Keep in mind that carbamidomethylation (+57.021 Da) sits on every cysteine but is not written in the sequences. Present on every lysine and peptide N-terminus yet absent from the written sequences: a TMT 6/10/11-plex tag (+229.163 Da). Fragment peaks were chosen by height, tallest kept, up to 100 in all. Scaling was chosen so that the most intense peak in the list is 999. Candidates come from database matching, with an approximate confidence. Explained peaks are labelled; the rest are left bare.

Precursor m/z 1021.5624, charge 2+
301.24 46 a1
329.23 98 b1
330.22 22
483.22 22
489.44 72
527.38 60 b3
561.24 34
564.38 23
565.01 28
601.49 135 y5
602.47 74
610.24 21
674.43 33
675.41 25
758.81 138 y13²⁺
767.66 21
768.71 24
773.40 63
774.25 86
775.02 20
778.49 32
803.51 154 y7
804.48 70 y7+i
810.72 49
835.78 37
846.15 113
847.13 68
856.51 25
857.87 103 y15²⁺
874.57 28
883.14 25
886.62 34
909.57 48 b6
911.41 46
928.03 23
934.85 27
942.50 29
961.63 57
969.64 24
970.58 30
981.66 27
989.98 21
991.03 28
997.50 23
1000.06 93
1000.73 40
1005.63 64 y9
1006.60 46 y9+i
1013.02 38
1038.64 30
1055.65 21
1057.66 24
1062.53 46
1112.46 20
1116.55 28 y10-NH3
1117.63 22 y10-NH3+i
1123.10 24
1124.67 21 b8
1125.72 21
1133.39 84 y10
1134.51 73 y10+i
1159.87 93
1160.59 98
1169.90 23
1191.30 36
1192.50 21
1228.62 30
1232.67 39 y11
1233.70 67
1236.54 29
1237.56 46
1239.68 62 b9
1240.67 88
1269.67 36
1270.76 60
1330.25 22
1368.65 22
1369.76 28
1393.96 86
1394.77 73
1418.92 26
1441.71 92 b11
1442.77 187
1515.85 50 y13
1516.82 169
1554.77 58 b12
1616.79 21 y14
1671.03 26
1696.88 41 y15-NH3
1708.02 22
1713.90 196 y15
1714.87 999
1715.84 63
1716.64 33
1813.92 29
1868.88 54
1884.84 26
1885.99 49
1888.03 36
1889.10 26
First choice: VPTPWVQSDSDITVLR
How sure: 99%
Next best: -
Modified residues: only the fixed ones | Monoisotopic mass: 2041.1047 Da | Mass error: +2.7 ppm | Share of listed intensity explained: 29% | Bond coverage: 10 of 15 | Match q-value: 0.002 | Source protein: Beta-citrylglutamate synthase B (RIMKLB, Q9ULI2) | Order not shown by the fragments: P4-W5, S10-D11, T13-R16

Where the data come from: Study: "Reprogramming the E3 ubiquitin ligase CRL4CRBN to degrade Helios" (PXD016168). The sample was obtained from Homo sapiens. The study develops small-molecule molecular glues that reprogram the CRL4-CRBN E3 ligase to degrade the Treg transcription factor Helios. Global proteomics in Jurkat cells treated with DMSO (triplicate) or 1 µM of compound ALV1 or ALV2 for 4 hours assesses degradation selectivity, with all conditions multiplexed in one TMT 11-plex pool analysed as 24 fractions. Digested with trypsin. Which instrument and fragmentation? Orbitrap Fusion Lumos and CID. MS2 resolution: low (0.5 m/z tolerance).